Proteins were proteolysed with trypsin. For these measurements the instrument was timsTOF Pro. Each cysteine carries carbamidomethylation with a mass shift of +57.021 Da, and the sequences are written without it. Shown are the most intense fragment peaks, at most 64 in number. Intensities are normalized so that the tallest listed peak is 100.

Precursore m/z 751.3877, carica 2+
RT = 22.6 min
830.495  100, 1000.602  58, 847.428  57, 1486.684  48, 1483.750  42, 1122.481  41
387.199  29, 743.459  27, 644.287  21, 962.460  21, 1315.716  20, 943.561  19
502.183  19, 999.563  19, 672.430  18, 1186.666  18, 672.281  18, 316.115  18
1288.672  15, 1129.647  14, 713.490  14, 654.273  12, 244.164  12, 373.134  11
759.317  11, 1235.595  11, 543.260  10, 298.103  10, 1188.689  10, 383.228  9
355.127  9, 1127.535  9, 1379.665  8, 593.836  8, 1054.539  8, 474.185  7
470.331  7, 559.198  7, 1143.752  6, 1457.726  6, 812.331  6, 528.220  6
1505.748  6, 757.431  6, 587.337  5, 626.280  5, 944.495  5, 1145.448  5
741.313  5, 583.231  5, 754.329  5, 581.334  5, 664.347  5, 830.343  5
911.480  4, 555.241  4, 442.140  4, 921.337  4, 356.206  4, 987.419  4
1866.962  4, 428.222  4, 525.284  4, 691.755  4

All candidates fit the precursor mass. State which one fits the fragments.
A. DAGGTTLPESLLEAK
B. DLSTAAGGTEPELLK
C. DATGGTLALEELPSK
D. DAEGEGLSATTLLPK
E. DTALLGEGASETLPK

Answer: D
Matched b and y ions by option: 2 for A, 0 for B, 2 for C, 17 for D and 2 for E.

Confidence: near certain
Ion assignments: y2 at 244.164, b3-18 at 298.103, b3 at 316.115, b4-18 at 355.127, b4 at 373.134, y4 at 470.331, a5 at 474.185, b5 at 502.183, b6 at 559.198, y12^2 at 593.836, a7 at 644.287, b7-18 at 654.273, b7 at 672.281, y6 at 672.430, b8-18 at 741.313, y7 at 743.459, b8 at 759.317, b9-18 at 812.331, b9 at 830.343, y8 at 830.495, y10 at 1000.602, b12-18 at 1127.535, y11 at 1129.647, y12 at 1186.666, y13 at 1315.716